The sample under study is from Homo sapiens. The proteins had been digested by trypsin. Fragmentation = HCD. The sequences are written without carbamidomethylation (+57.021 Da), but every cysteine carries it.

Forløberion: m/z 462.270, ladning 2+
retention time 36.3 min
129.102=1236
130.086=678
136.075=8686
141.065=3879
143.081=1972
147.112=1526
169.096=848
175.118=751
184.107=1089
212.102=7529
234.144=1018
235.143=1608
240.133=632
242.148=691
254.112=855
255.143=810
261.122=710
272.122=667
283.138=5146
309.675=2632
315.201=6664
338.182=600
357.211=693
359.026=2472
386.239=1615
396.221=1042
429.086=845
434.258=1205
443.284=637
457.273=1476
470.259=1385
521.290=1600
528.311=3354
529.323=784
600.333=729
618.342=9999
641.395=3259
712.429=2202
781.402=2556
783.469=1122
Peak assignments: 147.112 (y1), 315.201 (y3), 386.239 (y4), 457.273 (y5), 528.311 (y6), 641.395 (y7), 712.429 (y8), 783.469 (y9), 141.065 (b1), 212.102 (b2), 283.138 (b3), 396.221 (b4), 129.102 (y1-H2O), 130.086 (y1-NH3), 184.107 (a2), 255.143 (a3), 143.081 (int(AA)), 169.096 (int(AP)), 240.133 (int(AAP))
Hits:
1. [+43.0058]-PAALAAAPAK: very likely
Elemental formula: C41H70N12O12 | Theoretical neutral mass: 922.5236 Da | Share of listed intensity explained: 53% | Taxon: Homo sapiens | Measured neutral mass: 922.525 Da | Residues whose order the peaks leave open: P8-A9